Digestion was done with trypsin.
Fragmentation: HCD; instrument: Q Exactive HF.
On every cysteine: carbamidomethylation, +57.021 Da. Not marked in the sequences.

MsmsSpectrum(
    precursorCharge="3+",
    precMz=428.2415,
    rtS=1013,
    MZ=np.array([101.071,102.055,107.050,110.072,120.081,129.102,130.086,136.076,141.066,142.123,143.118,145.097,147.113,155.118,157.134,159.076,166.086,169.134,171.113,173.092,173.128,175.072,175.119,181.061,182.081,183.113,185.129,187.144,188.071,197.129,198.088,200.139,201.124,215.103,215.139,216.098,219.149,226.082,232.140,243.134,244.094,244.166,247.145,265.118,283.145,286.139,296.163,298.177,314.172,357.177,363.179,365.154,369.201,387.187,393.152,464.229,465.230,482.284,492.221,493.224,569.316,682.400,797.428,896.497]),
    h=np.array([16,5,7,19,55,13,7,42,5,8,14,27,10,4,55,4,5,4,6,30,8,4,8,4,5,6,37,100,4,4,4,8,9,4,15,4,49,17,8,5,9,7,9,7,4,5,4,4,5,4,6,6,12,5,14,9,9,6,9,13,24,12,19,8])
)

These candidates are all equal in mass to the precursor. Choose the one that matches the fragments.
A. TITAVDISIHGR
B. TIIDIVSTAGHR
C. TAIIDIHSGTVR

The peptide is TITAVDISIHGR (A). Count of matched b and y ions: 9 for A, 3 for B and 2 for C.

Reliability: secure, 99%
Ions assigned: 187.14 = a2 | 569.32 = y5 | 110.07 = imm H | 797.43 = y7 | 215.14 = b2 | 369.20 = y3 | 682.40 = y6 | 175.12 = y1 | 896.50 = y8 | 232.14 = y2 | 482.28 = y4 | 286.14 = internal-AVD | 387.19 = internal-TAVD | 197.13 = b2-H2O | 298.18 = b3-H2O